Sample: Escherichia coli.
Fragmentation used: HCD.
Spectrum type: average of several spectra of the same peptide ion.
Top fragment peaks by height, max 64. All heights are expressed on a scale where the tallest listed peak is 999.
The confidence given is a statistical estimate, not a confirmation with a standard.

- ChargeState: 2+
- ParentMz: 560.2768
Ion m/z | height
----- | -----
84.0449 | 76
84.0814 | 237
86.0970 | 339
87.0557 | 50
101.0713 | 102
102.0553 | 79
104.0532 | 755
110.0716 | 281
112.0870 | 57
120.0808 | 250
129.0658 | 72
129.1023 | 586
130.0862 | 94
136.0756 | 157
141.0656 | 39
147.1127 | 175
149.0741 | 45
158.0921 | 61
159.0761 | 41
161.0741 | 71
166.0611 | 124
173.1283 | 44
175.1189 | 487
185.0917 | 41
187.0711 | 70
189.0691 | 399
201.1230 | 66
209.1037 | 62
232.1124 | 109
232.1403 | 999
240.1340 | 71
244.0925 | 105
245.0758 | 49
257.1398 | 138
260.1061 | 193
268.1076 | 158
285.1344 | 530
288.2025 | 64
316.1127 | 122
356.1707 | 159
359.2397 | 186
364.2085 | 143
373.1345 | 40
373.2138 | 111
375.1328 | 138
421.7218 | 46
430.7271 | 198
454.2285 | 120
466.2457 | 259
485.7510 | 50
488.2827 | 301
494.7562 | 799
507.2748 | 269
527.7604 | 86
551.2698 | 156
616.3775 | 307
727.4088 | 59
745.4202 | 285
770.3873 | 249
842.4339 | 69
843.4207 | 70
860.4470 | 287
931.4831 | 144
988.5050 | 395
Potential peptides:
- MGADEKEAIR, 0.99
Elemental formula: C45H78N14O17S
Calculated mass: 1118.5390 Da
Protein: Cytoplasmic alpha-amylase (amyA, P26612)
Location: 107-116
Organism: Escherichia coli
Stretches of unproven order: none
Peak labels:
- 175.1189: y1
- 288.2025: y2
- 359.2397: y3
- 488.2827: y4
- 616.3775: y5
- 745.4202: y6
- 373.2138: y6++
- 860.4470: y7
- 430.7271: y7++
- 931.4831: y8
- 466.2457: y8++
- 988.5050: y9
- 494.7562: y9++
- 189.0691: b2
- 260.1061: b3
- 375.1328: b4
- 158.0921: y1-NH3
- 727.4088: y6-H2O
- 364.2085: y6-H2O++
- 842.4339: y7-H2O
- 843.4207: y7-NH3
- 421.7218: y7-H2O++
- 485.7510: y9-H2O++
- 161.0741: a2
- 232.1124: a3
- 551.2698: precursor-H2O++
- 101.0713: int. GA-CO
- 129.0658: int. GA
- 159.0761: int. AD-CO
- 187.0711: int. AD
- 244.0925: int. GAD
- 245.0758: int. DE
- 316.1127: int. ADE
- 373.1345: int. GADE
- 84.0449: immonium E-H2O
- 84.0814: immonium K-NH3
- 86.0970: immonium L/I
- 102.0553: immonium E
- 104.0532: immonium M
- 112.0870: immonium R-NH3